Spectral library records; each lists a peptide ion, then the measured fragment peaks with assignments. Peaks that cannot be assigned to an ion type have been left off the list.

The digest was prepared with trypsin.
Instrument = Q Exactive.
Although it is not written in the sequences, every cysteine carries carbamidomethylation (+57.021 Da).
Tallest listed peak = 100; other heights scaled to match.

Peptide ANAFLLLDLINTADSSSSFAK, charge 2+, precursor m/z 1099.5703
120.08, 54 = imm. F
129.10, 11 = y1-H2O
169.06, 10 = b2-NH3
186.09, 73 = b2
218.15, 9 = y2
257.12, 100 = b3
332.19, 39 = int. AFL
333.16, 21 = int. NAF
342.20, 11 = int. LLD
376.20, 19 = a4
387.17, 10 = b4-NH3
404.19, 17 = b4
446.24, 12 = int. NAFL
455.29, 12 = int. LLLD
489.28, 22 = a5
500.25, 17 = b5-NH3
517.28, 11 = b5
539.29, 10 = y5
713.34, 40 = y7
1000.45, 13 = y10
1114.50, 32 = y11
1227.57, 16 = y12
Match confidence: almost certain, 99%

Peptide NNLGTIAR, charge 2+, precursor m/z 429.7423
143.12, 9 = int. LG-CO
157.13, 4 = int. IA-CO
171.11, 4 = int. LG
175.12, 30 = y1
185.13, 2 = int. IA
187.14, 10 = int. TI-CO
201.10, 7 = a2
212.07, 28 = b2-NH3
215.14, 6 = int. TI
229.09, 32 = b2
229.13, 13 = y2-NH3
246.16, 16 = y2
254.15, 9 = int. LGT-H2O
272.16, 7 = int. LGT
342.18, 5 = b3
359.24, 12 = y3
460.29, 16 = y4
499.30, 11 = y5-H2O
517.31, 100 = y5
630.39, 33 = y6
727.41, 4 = y7-NH3
Match confidence: almost certain, 99%

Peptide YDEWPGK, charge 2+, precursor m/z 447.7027
102.06, 7 = imm. E
129.10, 24 = y1-H2O
130.09, 11 = y1-NH3
136.08, 100 = imm. Y
147.11, 19 = y1
155.08, 3 = int. PG
159.09, 14 = imm. W
186.12, 3 = y2-H2O
187.11, 3 = y2-NH3
204.13, 16 = y2
245.08, 2 = int. DE
251.10, 8 = a2
279.10, 5 = b2
283.18, 3 = y3-H2O
301.19, 55 = y3
470.24, 1 = y4-NH3
487.27, 5 = y4
598.29, 2 = y5-H2O
616.30, 1 = y5
731.34, 4 = y6
Match confidence: almost certain, 99%